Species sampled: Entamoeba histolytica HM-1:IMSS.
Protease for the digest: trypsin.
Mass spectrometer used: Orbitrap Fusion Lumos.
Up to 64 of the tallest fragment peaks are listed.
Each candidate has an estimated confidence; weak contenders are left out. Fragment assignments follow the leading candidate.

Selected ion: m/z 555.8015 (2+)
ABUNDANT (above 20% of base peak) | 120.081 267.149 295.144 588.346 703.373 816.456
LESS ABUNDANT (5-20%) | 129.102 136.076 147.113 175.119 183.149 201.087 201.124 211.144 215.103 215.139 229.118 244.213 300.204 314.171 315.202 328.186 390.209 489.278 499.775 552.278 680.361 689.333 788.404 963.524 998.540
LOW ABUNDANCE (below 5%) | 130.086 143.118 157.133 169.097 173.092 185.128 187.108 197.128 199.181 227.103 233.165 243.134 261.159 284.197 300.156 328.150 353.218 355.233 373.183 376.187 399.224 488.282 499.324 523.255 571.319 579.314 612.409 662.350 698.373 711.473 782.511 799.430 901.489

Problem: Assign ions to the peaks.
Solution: 120.08 immonium F, 816.46 y7, 267.15 a2, 703.37 y6, 588.35 y5, 295.14 b2, 489.28 y4, 963.52 y8, 390.21 y3, 175.12 y1, 314.17 internal DVV, 201.12 internal LD-CO, 229.12 internal LD, 233.17 internal FL-CO, 373.18 y3-NH3, 187.11 internal VS, 376.19 internal FLD, 571.32 y5-NH3, 169.10 internal VS-H2O, 799.43 y7-NH3, 523.26 b4, 261.16 internal FL

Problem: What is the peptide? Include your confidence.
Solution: FFLDVVSQR - 99%
Probably mixed in: VDLAVIAIPAK (2+), giving 147.11 y1, 215.10 b2, 315.20 y3, 328.19 b3, 399.22 b4, 499.32 y5, 612.41 y6, 711.47 y7, 782.51 y8